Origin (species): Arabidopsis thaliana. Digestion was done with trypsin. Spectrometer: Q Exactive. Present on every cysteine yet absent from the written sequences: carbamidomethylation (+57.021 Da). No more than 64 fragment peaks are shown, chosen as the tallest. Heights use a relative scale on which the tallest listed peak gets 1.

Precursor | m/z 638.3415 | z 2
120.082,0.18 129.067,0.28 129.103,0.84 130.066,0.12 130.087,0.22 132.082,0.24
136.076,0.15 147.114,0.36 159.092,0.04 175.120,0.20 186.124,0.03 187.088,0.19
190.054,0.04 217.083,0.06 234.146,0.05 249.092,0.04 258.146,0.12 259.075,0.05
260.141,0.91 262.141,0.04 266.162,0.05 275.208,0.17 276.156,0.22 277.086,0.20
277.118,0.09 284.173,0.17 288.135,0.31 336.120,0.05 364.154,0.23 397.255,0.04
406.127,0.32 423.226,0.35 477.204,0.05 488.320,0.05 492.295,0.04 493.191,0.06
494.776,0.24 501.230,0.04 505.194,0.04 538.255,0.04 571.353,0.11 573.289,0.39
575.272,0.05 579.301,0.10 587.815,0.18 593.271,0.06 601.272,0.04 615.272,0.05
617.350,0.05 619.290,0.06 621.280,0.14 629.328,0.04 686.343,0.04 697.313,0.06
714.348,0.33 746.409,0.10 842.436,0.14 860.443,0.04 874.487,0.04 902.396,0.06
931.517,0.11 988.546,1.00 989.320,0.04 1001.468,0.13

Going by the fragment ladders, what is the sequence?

The precursor at m/z 638.3415 with charge 2+ has a neutral mass of 1274.668 Da.

Start at 19.018 (water plus a proton) and follow the y series from the C-terminus:
y1 147.114: +128.096 = K
y2 275.208: +128.094 = K
y4 488.320: +213.112 = tentatively G + R, or N + V, order unknown
y5 617.350: +129.030 = E
y6 746.409: +129.059 = E
y7 874.487: +128.078 = K
y8 931.517: +57.030 = G
y9 988.546: +57.029 = G
Remainder from the last y ion to MH+: 287.13 = tentatively M + R, or T + W, order unknown

b ions in order from the N-terminus, measured from a proton (1.007):
b2 288.135: +287.128 = tentatively M + R, or T + W, order unknown
b ion 902.396: +614.261 = a stretch that the mass alone does not identify
b ion 1001.468: +99.072 = V
Whole peptide (MH+, less water) minus the last b ion: 256.20 = a gap consistent with K + K

b 902.396 plus y 488.320 differs from the neutral mass plus two protons by 114.03 = N

The steps fix (287.128 Da)GGKEENVKK, where a mass stands for residues that they leave open.

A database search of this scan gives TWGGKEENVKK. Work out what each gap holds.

287.128: TW, 287.127 by calculation
Calculated mass 1274.662 Da; observed 1274.668 Da.

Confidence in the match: 99%
Peak assignments:
m/z 147.114: y1
m/z 275.208: y2
m/z 488.320: y4
m/z 617.350: y5
m/z 746.409: y6
m/z 874.487: y7
m/z 931.517: y8
m/z 988.546: y9
m/z 494.776: y9++
m/z 587.815: y10++
m/z 288.135: b2
m/z 902.396: b8
m/z 1001.468: b9
m/z 501.230: b9++
m/z 129.103: y1-H2O
m/z 130.087: y1-NH3
m/z 579.301: y10-NH3++
m/z 260.141: a2
m/z 629.328: parent-H2O++
m/z 186.124: internal GK
m/z 258.146: internal KE
m/z 159.092: imm. W